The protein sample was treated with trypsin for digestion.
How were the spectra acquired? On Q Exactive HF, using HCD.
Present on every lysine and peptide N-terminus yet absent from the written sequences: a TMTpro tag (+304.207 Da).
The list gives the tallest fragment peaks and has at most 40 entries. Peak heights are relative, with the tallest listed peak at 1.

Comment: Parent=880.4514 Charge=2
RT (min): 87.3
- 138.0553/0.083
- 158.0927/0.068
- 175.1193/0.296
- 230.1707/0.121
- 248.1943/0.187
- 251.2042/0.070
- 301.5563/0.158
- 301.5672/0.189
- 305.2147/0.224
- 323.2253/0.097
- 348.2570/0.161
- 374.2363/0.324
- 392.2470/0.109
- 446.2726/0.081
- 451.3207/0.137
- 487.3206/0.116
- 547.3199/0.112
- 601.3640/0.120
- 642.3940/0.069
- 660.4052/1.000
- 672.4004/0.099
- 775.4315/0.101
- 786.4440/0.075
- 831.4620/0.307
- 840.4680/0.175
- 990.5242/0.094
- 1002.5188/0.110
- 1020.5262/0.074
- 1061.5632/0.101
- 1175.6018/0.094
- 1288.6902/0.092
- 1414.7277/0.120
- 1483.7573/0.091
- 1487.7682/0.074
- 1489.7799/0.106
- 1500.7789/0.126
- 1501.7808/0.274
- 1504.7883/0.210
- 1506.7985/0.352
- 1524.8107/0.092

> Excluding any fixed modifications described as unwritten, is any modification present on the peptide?
Yes, this peptide carries phosphorylation on S1.

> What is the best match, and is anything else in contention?
S[+79.9663]LNANTDITSLAR [very strong, 99%]

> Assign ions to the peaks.
158.0927 is y1-NH3, 175.1193 is y1, 305.2147 is intact tag, 446.2726 is y4, 487.3206 is b2-H3PO4, 547.3199 is y5, 601.3640 is b3-H3PO4, 642.3940 is y6-H2O, 660.4052 is y6, 672.4004 is b4-H3PO4, 775.4315 is y7, 786.4440 is b5-H3PO4, 831.4620 is precursor-H3PO4^2, 990.5242 is y9, 1002.5188 is b7-H3PO4, 1061.5632 is y10, 1175.6018 is y11, 1288.6902 is y12

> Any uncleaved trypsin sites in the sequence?
No site was missed.

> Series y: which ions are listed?
y1, y4, y5, y6, y7, y9, y10, y11 and y12.

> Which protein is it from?
Kinesin-associated protein 3 (Kifap3, P70188), residues 60 to 72.